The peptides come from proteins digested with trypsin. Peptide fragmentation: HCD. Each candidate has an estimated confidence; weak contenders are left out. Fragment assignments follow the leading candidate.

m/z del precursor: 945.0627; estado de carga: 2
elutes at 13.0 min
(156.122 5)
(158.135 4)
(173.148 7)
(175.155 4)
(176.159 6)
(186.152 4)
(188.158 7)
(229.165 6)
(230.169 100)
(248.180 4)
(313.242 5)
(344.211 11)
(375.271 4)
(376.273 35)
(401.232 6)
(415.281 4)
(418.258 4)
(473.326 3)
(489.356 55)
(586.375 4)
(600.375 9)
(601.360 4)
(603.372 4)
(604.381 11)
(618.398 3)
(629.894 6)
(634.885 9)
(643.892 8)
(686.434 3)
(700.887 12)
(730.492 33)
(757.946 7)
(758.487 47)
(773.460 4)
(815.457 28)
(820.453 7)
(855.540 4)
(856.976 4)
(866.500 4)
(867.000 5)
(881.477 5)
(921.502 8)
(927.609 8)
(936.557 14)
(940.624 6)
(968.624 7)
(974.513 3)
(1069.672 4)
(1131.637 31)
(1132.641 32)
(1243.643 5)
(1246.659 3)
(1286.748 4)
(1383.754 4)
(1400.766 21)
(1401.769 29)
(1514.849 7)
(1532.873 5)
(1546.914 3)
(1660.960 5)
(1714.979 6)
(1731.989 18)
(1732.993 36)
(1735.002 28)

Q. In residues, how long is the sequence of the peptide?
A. It has 11 residues.

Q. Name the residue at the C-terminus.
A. Lysine, i.e. K.

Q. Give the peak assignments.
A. 376.273 [y1]; 489.356 [y2]; 604.381 [y3]; 820.453 [y5]; 921.502 [y6]; 1131.637 [y8]; 773.460 [y10^2]; 344.211 [b1]; 401.232 [b2]; 758.487 [b3]; 855.540 [b4]; 968.624 [b5]; 1069.672 [b6]; 1400.766 [b9]; 700.887 [b9^2]; 586.375 [y3-H2O]; 1383.754 [b9-NH3]; 730.492 [a3]; 940.624 [a5]; 936.557 [p-NH3^2]; 415.281 [int GK[+229.1629]]; 230.169 [cleaved tag]; 1132.641 [y8 M+1]; 1401.769 [b9 M+1]

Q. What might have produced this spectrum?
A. [+229.1629]-NGK[+229.1629]PITSEDIK[+229.1629] (confident)